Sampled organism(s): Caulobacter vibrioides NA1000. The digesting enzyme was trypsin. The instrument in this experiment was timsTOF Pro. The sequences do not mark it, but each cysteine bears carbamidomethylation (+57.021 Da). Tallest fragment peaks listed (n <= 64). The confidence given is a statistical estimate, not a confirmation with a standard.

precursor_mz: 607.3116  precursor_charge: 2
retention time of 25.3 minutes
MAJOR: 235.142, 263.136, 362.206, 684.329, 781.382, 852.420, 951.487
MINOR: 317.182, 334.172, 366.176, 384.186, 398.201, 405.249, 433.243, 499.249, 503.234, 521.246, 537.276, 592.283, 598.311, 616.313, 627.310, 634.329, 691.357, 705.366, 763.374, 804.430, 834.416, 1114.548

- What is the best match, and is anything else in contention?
    VYVAPGGATHLE: 0.99

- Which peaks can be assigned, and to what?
    235.142 a2+
  263.136 b2+
  334.172 int. YVA
  362.206 b3+
  384.186 int. PGGAT
  398.201 y3+
  405.249 a4+
  433.243 b4+
  499.249 y4+
  521.246 int. PGGATH
  598.311 precursor-H2O++
  627.310 y6+
  684.329 y7+
  763.374 y8-H2O+
  781.382 y8+
  834.416 y9-H2O+
  852.420 y9+
  951.487 y10+
  1114.548 y11+